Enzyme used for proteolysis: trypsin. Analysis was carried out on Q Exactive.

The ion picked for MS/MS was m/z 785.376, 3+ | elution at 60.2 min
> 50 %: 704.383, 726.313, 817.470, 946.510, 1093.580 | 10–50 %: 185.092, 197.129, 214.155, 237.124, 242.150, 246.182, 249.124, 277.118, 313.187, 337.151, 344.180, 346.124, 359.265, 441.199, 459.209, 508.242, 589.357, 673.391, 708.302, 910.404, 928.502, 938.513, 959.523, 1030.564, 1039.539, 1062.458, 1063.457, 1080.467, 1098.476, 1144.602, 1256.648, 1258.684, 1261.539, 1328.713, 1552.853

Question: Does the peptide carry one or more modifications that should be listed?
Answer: None.

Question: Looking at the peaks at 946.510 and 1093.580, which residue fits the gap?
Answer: A residue mass of 147.068, that of phenylalanine (F), matches the observed gap of 147.070.

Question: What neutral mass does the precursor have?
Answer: 2353.106 Da [(m/z − 1.00728) × 3].

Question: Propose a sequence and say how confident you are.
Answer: KTYDSMPSSTYFELDTELVK
Assignment confidence: 0.99

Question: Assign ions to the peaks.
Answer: y2 (246.182); y3 (359.265); y5 (589.357); y6 (704.383); y7 (817.470); y8 (946.510); y9 (1093.580); y10 (1256.648); b4 (508.242); b6 (726.313); b8 (910.404); b10 (1098.476); b11 (1261.539); y6-NH3++ (344.180); y8-H2O (928.502); b6-H2O (708.302); b10-H2O (1080.467); PS internal (185.092); FE-CO internal (249.124); FE internal (277.118); DTE internal (346.124); ELDT internal (459.209)

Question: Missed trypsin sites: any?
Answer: 1, namely after K1.

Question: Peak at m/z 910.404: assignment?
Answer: The peak at m/z 910.404 belongs to b8, i.e. the first 8 residues (KTYDSMPS), charge 1+.

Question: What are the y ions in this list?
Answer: y2, y3, y5, y6, y7, y8, y9 and y10.

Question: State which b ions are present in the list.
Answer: b4, b6, b8, b10 and b11.